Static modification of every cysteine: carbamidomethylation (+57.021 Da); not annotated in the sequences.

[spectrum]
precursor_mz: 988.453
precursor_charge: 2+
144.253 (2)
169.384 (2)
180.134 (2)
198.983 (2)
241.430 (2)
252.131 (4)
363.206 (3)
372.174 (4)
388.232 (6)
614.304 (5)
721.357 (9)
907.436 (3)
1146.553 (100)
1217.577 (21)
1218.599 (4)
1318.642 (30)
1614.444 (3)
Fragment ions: 388.23: y4, 721.36: y7, 907.44: y9, 1146.55: y12, 1217.58: y13, 1318.64: y14
Leading candidate: ADDSPTATAPAAADFADAAAR
Estimated confidence: high, 90%
Mods: none
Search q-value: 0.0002
Source protein: Striatin-3 (LOC113497250, A0A7E5VW16)
Residues: 521-541
Taxon: Trichoplusia ni

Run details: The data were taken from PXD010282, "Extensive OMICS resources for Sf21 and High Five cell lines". The study covers Spodoptera frugiperda and Trichoplusia ni. Sample conditions: strain: High Five; material: cells; extract: tryptic peptides, high pH reversed-phase prefractionated; method: MaxQuant Andromeda peak list, HCD FTMS. The peptides come from proteins digested with trypsin. Charge deconvolution was applied to those fragments whose charge was readable.